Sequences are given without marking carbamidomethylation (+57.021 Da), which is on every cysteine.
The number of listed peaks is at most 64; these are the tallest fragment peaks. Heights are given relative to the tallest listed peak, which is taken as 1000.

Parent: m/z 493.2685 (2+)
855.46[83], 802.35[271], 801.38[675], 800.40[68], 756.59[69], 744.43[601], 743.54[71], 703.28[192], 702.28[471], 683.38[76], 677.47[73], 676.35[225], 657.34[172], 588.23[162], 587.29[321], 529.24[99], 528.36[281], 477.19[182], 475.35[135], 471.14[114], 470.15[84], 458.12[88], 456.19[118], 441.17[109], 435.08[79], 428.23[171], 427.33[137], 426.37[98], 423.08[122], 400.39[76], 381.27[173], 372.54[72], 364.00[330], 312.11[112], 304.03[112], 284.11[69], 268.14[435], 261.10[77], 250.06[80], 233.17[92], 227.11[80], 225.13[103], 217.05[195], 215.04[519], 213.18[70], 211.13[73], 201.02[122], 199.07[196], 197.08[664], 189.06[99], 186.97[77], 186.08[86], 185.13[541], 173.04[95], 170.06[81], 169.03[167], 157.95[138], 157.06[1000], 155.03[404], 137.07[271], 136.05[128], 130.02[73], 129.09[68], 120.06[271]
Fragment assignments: a(2) = 157.06, y(7) = 801.38, b(2) = 185.13, y(6) = 702.28, y(2) = 268.14, y(1) = 155.03, y(5) = 587.29, y(1)-H2O = 137.07, y(7) iso1 = 802.35, y(6) iso1 = 703.28, b(4)-H2O or y(3)-H2O = 381.27, y(5) iso1 = 588.23, y(4) = 456.19, b(3) = 284.11
Sequence: ALVDMGMLK[Label:13C(6)15N(2)] - 0.99
Modified residues: a heavy SILAC label on K9
Chemical formula: C36[13C]6H76N8[15N]2O12S2
Error: -0.3 ppm
Intensity explained: 41%
Backbone bonds with an ion: 6 of 8
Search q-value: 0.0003
Taxon: Saccharomyces cerevisiae
Order not fixed by the main ion series: A1-L2, G6-M7

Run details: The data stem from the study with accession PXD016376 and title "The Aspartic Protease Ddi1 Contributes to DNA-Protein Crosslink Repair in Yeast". Origin (species): Saccharomyces cerevisiae. Sample details: material: chromatin fraction. The digest was prepared with trypsin. Instrument used: Orbitrap Fusion. Fragmentation used: HCD. MS2 resolution: low (0.5 m/z tolerance).